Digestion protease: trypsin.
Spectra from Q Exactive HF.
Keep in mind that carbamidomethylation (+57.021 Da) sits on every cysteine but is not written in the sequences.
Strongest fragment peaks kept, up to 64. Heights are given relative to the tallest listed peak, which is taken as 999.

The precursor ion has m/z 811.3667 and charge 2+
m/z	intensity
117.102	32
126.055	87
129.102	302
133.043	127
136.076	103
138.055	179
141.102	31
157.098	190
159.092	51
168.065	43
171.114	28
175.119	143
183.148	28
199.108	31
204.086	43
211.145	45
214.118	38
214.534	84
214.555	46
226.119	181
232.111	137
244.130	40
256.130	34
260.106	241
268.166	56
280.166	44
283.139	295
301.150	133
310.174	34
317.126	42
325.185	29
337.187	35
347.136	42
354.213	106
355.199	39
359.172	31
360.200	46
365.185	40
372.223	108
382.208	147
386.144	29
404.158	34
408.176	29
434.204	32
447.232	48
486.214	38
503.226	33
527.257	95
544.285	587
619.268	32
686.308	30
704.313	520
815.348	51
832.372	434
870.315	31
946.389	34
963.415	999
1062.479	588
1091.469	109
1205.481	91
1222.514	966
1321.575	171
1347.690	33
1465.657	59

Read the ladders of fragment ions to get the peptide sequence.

With a charge of 2+, the precursor at m/z 811.3667 amounts to 1620.719 Da as a neutral molecule.

The y-ion series, read from the C-terminus, with a start of 19.018 (water plus a proton):
y1 175.119: +156.101 = R
y3 360.200: +185.081 = a gap that fits A + N, or G + Q (order open)
y4 447.232: +87.032 = S
y5 544.285: +97.053 = P
y6 704.313: +160.028 = C(+57.02)
y7 832.372: +128.059 = Q
y8 963.415: +131.043 = M
y9 1062.479: +99.064 = V
y10 1222.514: +160.035 = C(+57.02)
y11 1321.575: +99.061 = V
From: last y ion; to: whole peptide (MH+); difference: 300.15 = unidentified residues

b series | from N-terminus | start H+ (1.007):
b ion 157.098: +156.091 = a gap that fits R, or G + V (order open)
b ion 214.118: +57.020 = G
b ion 301.150: +87.032 = S

These singly charged ions give only part of the sequence: [gap 156.091]GSVCVMQCPS[gap 185.081]R.

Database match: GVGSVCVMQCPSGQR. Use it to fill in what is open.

156.091: GV, 156.090 by calculation
185.081: GQ, 185.080 by calculation
Peptide mass: 1620.717 Da (calculated).

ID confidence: 99%
Fragment ions: a2 at 129.102, immonium C(cam) at 133.043, b2 at 157.098, y1 at 175.119, b3 at 214.118, internal-VGS-H2O at 226.119, internal-VC-CO at 232.111, internal-VGS at 244.130, internal-VC at 260.106, b4-H2O at 283.139, b4 at 301.150, internal-SVC at 347.136, internal-VCV at 359.172, y3 at 360.200, b5-H2O at 382.208, internal-GSVC at 404.158, y7-NH3 2+ at 408.176, y4 at 447.232, y5-NH3 at 527.257, y5 at 544.285, y6-H2O at 686.308, y6 at 704.313, y7-NH3 at 815.348, y7 at 832.372, y8-NH3 at 946.389, y8 at 963.415, y9 at 1062.479, y10-NH3 at 1205.481, y10 at 1222.514, y11 at 1321.575